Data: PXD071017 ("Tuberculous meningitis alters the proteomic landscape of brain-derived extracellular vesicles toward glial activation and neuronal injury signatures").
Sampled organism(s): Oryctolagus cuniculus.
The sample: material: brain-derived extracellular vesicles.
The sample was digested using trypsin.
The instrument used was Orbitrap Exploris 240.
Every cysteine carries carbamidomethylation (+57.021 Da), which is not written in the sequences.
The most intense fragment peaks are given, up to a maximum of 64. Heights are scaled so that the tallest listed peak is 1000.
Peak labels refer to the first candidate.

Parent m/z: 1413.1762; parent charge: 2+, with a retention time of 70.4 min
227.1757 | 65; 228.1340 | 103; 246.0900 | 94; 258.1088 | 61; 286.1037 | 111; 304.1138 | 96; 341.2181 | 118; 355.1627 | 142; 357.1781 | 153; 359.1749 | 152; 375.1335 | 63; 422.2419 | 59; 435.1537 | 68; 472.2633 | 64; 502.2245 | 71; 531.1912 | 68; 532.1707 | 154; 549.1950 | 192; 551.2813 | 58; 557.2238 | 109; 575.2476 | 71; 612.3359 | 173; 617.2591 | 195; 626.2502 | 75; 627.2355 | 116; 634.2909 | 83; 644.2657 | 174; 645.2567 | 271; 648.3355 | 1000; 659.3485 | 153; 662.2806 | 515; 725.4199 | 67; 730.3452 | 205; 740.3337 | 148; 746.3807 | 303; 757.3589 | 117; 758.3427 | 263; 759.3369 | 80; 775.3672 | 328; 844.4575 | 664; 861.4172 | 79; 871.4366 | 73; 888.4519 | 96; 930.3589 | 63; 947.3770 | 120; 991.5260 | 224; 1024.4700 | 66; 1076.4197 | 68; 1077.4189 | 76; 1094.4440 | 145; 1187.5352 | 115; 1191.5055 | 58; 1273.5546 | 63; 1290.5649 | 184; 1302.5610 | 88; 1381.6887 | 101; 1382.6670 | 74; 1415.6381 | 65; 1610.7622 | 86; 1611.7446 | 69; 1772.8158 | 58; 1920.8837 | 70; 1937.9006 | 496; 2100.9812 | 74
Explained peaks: 648.3355 -> y5, 844.4575 -> y7, 662.2806 -> b6, 1937.9006 -> y17, 775.3672 -> b7, 645.2567 -> b6-NH3, 758.3427 -> b7-NH3, 991.5260 -> y8, 549.1950 -> b5, 644.2657 -> b6-H2O, 532.1707 -> b5-NH3, 359.1749 -> internal MNI, 740.3337 -> y12-NH3^2, 355.1627 -> internal PEQ, 341.2181 -> internal NIL, 757.3589 -> b7-H2O, 286.1037 -> b3-H2O, 557.2238 -> internal PTEGGD, 228.1340 -> internal NI, 1381.6887 -> y11, 888.4519 -> b8, 304.1138 -> b3, 246.0900 -> internal MN, 1610.7622 -> y14, 634.2909 -> a6, 871.4366 -> b8-NH3, 1920.8837 -> y17-NH3, 435.1537 -> b4, 531.1912 -> b5-H2O, 227.1757 -> internal IL, 375.1335 -> internal EMN, 258.1088 -> internal EQ, 422.2419 -> y3, 551.2813 -> y4
Candidate: SSEMNILIPTEGGDFNEFPVPEQFK (high, 99%)
Modifications: none | Molecular formula: C127H189N29O42S | Calculated monoisotopic mass: 2824.3266 Da | Precursor error: +4.0 ppm | Explained intensity: 67% | Bonds covered: 13 of 24 | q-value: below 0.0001 | Taxon: Oryctolagus cuniculus | Precursor neutral mass: 2824.338 Da